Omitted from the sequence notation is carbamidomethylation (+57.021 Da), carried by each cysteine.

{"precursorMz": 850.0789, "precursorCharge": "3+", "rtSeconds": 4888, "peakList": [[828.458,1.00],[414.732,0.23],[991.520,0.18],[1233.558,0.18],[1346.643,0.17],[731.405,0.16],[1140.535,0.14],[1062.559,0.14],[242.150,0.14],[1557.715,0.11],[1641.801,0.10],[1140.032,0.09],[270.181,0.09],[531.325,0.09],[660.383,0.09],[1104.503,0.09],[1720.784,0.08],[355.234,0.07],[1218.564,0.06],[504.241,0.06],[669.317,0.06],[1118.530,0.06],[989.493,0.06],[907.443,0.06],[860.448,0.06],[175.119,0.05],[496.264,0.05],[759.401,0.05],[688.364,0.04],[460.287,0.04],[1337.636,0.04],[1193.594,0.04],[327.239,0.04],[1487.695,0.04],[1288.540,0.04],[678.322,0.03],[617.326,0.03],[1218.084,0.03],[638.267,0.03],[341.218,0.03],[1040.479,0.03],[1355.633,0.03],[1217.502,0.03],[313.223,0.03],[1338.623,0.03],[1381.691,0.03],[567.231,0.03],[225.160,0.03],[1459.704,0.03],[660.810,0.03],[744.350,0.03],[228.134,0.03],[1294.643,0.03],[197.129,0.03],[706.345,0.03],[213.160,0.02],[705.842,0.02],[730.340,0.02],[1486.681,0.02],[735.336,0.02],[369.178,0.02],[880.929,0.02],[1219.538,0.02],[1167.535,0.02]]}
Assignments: -
Best match: not identified

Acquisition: The sample is from Methylocystis hydrogenophila. Sample details: strain: SC2; material: cells. Protease used: trypsin. Measurements were performed with Q Exactive as the instrument.